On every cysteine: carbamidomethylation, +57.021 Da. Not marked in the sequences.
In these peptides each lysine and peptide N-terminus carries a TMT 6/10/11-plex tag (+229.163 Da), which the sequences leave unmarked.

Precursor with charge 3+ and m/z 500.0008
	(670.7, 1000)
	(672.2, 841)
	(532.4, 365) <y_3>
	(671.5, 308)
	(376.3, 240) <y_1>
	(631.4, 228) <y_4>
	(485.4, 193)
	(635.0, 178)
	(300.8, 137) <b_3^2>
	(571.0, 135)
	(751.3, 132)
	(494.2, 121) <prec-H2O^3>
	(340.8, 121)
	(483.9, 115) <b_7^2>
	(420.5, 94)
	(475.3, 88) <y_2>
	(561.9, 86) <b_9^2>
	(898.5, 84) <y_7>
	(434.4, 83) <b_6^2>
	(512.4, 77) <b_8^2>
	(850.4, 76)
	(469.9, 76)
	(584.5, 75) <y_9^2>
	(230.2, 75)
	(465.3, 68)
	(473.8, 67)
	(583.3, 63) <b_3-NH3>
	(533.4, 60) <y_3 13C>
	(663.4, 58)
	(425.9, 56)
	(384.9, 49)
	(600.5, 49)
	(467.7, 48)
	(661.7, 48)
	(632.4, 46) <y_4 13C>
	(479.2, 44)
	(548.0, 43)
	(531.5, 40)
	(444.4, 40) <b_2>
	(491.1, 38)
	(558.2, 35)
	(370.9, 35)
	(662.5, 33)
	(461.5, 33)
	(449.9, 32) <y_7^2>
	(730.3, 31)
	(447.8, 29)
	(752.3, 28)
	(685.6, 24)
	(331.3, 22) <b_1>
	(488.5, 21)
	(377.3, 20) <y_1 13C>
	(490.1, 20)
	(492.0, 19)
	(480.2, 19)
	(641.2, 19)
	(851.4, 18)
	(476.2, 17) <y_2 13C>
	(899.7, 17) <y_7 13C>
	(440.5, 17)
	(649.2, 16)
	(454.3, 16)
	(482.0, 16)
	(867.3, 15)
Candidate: TLRPAVVGVK [very strong]
Modifications: only the fixed ones
Intensity explained: 32%
Bond coverage: 7 of 9
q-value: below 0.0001
Protein match: Voltage-dependent calcium channel subunit alpha-2/delta-2 (Cacna2d2, Q6PHS9)
Position in protein: 839-848
Order not fixed by the main ion series: P4-V6

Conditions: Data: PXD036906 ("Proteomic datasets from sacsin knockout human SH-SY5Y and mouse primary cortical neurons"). This one is from Mus musculus. The study asks how loss of sacsin, the protein mutated in the inherited cerebellar ataxia ARSACS, causes cellular deficits. Sacsin knockout and wild type human SH-SY5Y cells and mouse primary cortical neurons were profiled by proteome, phosphoproteome, kinome and surfaceome analyses. The single run here is a TMT-multiplexed primary neuron proteome search result that combines both genotypes. Cleaved with trypsin. The method of fragmentation was CID. Fragments were measured at unit resolution, so match them within 0.5 m/z.